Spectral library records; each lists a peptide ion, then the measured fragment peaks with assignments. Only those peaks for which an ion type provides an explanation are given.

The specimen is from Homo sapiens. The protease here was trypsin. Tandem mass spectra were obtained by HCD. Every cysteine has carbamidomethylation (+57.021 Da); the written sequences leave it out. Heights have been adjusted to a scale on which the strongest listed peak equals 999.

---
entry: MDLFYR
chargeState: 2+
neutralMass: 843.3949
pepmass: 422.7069
Mz: [713.365, 598.335, 485.251, 247.076, 120.081, 338.181, 219.081]
intensity: [999, 671, 544, 460, 153, 150, 120]
label: ["y5+", "y4+", "y3+", "b2+", "imm(F)", "y2+", "a2+"]
P(correct): 0.98

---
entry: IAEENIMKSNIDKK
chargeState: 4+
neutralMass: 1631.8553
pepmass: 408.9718
Mz: [129.103, 173.092, 275.208, 201.087, 157.134, 147.113, 482.269, 102.056, 704.395, 130.087, 185.129, 660.355, 200.139, 104.053, 595.832, 832.489, 244.093, 390.236, 963.526, 416.747, 651.351, 724.874, 538.813, 244.130, 228.135, 715.872, 257.198]
intensity: [999, 507, 417, 363, 348, 307, 302, 291, 279, 221, 205, 184, 183, 137, 135, 129, 126, 116, 92, 91, 91, 91, 84, 80, 77, 74, 73]
label: ["y1-H2O+", "AE-CO internal", "y2+", "AE internal", "a2+", "y1+", "y8++", "imm(E)", "y6+", "y1-NH3+", "b2+", "y11++", "NI-CO internal", "imm(M)", "y10++", "y7+", "EN internal", "y3+", "y8+", "y7++", "y11-H2O++", "y12++", "y9++", "DK internal", "NI internal", "y12-H2O++", "y2-H2O+"]
P(correct): 0.99

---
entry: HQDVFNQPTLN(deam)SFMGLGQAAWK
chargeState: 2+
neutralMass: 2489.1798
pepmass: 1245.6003
Mz: [869.392, 1621.818, 1310.620, 1195.606, 110.072, 480.221, 266.124, 741.330, 627.292, 333.193, 1180.575, 1236.583, 404.230, 120.081, 147.113, 249.099, 381.151, 159.092, 660.346, 830.439, 852.363, 129.102, 475.266]
intensity: [999, 597, 554, 421, 411, 385, 348, 317, 315, 287, 255, 253, 245, 233, 226, 217, 136, 126, 108, 93, 93, 87, 86]
label: ["b7+", "y15+", "y12+", "y11+", "imm(H)", "b4+", "b2+", "b6+", "b5+", "y2+", "b10+", "prec-H2O++", "y3+", "imm(F)", "y1+", "b2-NH3+", "b3+", "imm(W)", "y6+", "y8+", "b7-NH3+", "y1-H2O+", "y4+"]
P(correct): 0.99